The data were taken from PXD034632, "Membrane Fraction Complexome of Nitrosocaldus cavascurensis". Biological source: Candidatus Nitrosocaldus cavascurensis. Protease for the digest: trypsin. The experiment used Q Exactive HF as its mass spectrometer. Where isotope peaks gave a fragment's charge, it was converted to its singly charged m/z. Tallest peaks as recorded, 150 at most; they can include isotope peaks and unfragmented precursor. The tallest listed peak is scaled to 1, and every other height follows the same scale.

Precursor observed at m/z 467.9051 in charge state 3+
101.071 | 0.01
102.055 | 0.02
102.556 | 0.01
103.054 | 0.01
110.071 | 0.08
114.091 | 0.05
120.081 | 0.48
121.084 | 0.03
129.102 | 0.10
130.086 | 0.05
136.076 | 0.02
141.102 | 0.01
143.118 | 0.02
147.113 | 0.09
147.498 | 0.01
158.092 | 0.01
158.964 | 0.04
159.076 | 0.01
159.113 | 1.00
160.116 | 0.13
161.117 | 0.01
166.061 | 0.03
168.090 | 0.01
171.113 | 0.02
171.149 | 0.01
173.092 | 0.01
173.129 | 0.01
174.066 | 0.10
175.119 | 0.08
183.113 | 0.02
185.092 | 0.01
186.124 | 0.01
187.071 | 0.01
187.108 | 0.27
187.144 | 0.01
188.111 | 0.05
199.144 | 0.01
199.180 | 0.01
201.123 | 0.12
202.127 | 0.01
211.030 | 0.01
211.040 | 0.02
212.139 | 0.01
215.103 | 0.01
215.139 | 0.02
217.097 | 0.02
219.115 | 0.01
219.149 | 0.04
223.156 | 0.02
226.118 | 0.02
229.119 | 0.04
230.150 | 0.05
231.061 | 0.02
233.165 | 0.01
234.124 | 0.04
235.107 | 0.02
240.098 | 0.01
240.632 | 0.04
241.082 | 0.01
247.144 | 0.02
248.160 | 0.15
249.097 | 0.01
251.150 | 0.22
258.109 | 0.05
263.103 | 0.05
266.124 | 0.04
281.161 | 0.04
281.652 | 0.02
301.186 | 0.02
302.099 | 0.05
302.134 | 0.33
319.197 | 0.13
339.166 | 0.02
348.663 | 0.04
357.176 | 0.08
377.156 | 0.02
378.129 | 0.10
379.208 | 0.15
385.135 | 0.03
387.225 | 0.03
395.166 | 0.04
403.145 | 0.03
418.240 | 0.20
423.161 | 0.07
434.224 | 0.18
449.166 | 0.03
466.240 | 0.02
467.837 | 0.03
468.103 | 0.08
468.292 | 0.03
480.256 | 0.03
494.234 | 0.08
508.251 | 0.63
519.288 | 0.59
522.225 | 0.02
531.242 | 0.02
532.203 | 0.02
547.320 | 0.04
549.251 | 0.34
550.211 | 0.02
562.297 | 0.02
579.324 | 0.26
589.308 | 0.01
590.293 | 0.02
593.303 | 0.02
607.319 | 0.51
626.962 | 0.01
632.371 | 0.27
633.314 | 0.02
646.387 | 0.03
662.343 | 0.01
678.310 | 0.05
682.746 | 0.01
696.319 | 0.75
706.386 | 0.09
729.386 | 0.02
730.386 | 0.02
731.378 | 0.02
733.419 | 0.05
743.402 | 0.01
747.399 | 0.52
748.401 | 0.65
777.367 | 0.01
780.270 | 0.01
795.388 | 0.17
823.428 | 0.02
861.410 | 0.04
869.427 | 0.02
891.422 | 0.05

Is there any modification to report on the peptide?
No reportable modification.

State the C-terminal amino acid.
Lysine, written K.

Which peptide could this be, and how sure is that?
IHQEVVFDDATK
How sure: near certain

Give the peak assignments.
696.319 -> y6+, 508.251 -> b4+, 607.319 -> b5+, 120.081 -> imm F, 549.251 -> y5+, 579.324 -> a5+, 251.150 -> b2+, 434.224 -> y4+, 795.388 -> y7+, 248.160 -> y2+, 379.208 -> b3+, 319.197 -> y3+, 201.123 -> internal-EV-CO, 378.129 -> internal-FDD, 129.102 -> y1-H2O+, 706.386 -> b6+, 147.113 -> y1+, 357.176 -> internal-QEV, 494.234 -> internal-HQEV, 110.071 -> imm H, 130.086 -> y1-NH3+, 258.109 -> internal-QE, 302.099 -> internal-DDA, 263.103 -> internal-FD, 678.310 -> y6-H2O+, 230.150 -> y2-H2O+, 395.166 -> internal-HQE, 266.124 -> y5-H2O++, 219.149 -> internal-VF-CO, 348.663 -> y6++, 229.119 -> internal-EV, 403.145 -> internal-DDAT, 449.166 -> internal-FDDA, 480.256 -> a4+, 121.084 -> imm F iso1, 531.242 -> y5-H2O+, 102.055 -> imm E, 590.293 -> b5-NH3+, 339.166 -> internal-QEV-H2O, 377.156 -> internal-HQE-H2O, 235.107 -> internal-FD-CO, 247.144 -> internal-VF, 223.156 -> a2+, 301.186 -> y3-H2O+, 231.061 -> internal-DD, 589.308 -> b5-H2O+, 187.071 -> internal-DA, 202.127 -> internal-EV-CO iso1, 171.149 -> internal-VV-CO, 159.076 -> internal-DA-CO, 173.092 -> internal-AT, 101.071 -> imm Q, 199.144 -> internal-VV, 240.098 -> internal-QE-H2O

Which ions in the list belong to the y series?
y1, y2, y3, y4, y5, y6 and y7.

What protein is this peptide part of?
Peptidase (NCAV_1581, A0A2K5ASW6), residues 238 to 249.

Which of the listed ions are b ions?
b2, b3, b4, b5 and b6.

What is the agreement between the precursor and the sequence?
A theoretical m/z of 467.9051 puts the error at -0.1 ppm.